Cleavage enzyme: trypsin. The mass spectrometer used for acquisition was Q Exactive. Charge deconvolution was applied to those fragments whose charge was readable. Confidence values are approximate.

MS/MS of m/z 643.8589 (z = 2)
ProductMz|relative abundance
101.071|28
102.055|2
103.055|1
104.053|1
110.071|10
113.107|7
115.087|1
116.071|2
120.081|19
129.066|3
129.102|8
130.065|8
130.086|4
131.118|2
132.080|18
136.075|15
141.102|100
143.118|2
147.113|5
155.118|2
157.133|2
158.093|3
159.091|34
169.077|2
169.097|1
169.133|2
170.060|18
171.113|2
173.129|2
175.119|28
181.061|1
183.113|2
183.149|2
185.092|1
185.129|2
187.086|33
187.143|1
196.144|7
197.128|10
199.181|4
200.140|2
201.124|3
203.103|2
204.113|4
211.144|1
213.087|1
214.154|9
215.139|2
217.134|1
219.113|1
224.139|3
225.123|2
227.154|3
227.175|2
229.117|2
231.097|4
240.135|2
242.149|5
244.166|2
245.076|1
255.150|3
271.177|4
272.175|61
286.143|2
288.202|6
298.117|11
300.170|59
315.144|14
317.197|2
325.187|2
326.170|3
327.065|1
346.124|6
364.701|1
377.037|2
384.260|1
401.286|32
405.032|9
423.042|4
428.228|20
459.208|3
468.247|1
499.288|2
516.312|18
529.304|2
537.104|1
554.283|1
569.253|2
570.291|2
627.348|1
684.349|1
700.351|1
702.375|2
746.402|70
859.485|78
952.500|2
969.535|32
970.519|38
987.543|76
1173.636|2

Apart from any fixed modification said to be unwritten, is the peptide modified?
Negative.

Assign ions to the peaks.
y1 +R	175.119
y2 +L	288.202
y3 +L	401.286
y4 +D	516.312
y6 +TE	746.402
y7 +I	859.485
y8 +Q	987.543
b2 +LW	300.170
b3 +Q	428.228
y1-NH3	158.093
y2-NH3	271.177
y3-NH3	384.260
y4-NH3	499.288
y5-H2O	627.348
y6-H2O++	364.701
y8-H2O	969.535
y8-NH3	970.519
a2	272.175
IT-CO internal	187.143
IT-H2O internal	197.128
LL-CO internal	199.181
DL-CO internal	201.124
TE-CO internal	203.103
TE-H2O internal	213.087
QI-CO internal	214.154
IT internal	215.139
LL internal	227.175
DL internal	229.117
TE internal	231.097
QI internal	242.149
ED internal	245.076
WQ internal	315.144
TED internal	346.124
ITED internal	459.208
immonium Q	101.071
immonium E	102.055
immonium W	159.091

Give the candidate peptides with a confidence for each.
LWQITEDLLR
Confidence in the match: 99%